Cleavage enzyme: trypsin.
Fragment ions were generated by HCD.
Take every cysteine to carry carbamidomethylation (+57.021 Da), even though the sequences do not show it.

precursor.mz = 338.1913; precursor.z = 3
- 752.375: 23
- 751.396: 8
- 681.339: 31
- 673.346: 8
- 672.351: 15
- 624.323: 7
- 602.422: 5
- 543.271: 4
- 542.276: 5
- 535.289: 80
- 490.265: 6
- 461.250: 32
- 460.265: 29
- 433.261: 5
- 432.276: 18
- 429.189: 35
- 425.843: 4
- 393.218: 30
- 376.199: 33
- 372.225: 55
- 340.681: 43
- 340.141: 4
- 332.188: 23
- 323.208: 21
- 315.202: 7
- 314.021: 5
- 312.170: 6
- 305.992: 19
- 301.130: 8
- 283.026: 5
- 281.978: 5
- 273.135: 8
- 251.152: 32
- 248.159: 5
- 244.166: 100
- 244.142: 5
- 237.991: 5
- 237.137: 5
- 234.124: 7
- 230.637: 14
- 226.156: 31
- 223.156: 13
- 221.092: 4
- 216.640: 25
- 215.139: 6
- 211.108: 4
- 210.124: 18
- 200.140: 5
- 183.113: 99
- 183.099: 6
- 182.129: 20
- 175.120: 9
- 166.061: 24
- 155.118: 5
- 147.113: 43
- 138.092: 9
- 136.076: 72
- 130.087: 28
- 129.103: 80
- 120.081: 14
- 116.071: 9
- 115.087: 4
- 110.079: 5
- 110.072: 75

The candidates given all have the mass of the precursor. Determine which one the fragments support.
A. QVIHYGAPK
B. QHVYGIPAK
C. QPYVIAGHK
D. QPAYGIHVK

A = QVIHYGAPK. Compare the matched b and y ions: 7 for A, 3 for B, 1 for C and 1 for D.

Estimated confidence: 0.99
Peak labels: 147.113 (y1), 244.166 (y2), 315.202 (y3), 372.225 (y4), 535.289 (y5), 672.351 (y6), 393.218 (y7++), 129.103 (y1-H2O), 130.087 (y1-NH3), 226.156 (y2-H2O), 210.124 (b2-H2O), 211.108 (b2-NH3), 323.208 (b3-H2O), 460.265 (b4-H2O), 461.250 (b4-NH3), 230.637 (b4-H2O++), 312.170 (b5-H2O++), 681.339 (b6-NH3), 340.681 (b6-H2O++), 751.396 (b7-H2O), 752.375 (b7-NH3), 376.199 (b7-H2O++), 200.140 (a2), 332.188 (p-H2O+++), 221.092 (int YG), 223.156 (int IH-CO), 251.152 (int IH), 273.135 (int HY-CO), 301.130 (int HY), 429.189 (int HYGA), 110.072 (imm. H), 136.076 (imm. Y)